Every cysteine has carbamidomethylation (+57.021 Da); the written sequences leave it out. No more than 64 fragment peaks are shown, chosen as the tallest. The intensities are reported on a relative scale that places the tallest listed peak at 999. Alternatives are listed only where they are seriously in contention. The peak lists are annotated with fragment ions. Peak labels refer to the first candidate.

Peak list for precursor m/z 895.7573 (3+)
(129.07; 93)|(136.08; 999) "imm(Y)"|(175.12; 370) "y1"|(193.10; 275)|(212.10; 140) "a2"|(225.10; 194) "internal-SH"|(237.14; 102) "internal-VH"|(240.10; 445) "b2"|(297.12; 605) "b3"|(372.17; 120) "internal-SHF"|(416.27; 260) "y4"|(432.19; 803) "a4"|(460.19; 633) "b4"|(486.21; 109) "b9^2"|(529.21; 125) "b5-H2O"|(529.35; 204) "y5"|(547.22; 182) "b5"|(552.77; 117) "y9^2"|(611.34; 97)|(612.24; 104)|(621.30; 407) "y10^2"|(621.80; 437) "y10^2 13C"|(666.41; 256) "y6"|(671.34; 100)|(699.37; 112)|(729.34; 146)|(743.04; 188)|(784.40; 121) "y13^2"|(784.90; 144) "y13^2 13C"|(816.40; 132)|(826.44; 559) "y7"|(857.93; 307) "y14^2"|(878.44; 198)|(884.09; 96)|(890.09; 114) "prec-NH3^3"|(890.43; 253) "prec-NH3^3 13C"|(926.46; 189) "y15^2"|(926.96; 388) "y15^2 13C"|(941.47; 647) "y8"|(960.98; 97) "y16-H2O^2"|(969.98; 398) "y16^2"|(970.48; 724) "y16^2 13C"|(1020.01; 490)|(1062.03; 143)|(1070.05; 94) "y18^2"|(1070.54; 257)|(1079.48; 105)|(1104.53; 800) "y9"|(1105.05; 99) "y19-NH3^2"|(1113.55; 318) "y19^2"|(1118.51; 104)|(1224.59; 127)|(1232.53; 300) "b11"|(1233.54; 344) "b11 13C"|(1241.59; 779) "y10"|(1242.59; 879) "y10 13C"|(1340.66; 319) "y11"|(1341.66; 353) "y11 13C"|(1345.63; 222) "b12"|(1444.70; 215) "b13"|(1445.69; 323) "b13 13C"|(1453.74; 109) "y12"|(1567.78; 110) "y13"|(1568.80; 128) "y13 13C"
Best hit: (-17.03)-QQGYSTVSHFNIVHYDCHLAAVR
Assignment confidence: 0.99
Modifications: cyclisation to pyroglutamate on the N-terminus
Molecular formula: C119H173N35O35S
Monoisotopic mass: 2684.2554 Da
Explained intensity: 85%
Observed mass: 2684.250 Da

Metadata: Proteins were proteolysed with trypsin. Instrument = Orbitrap Exploris 480; fragmentation = HCD.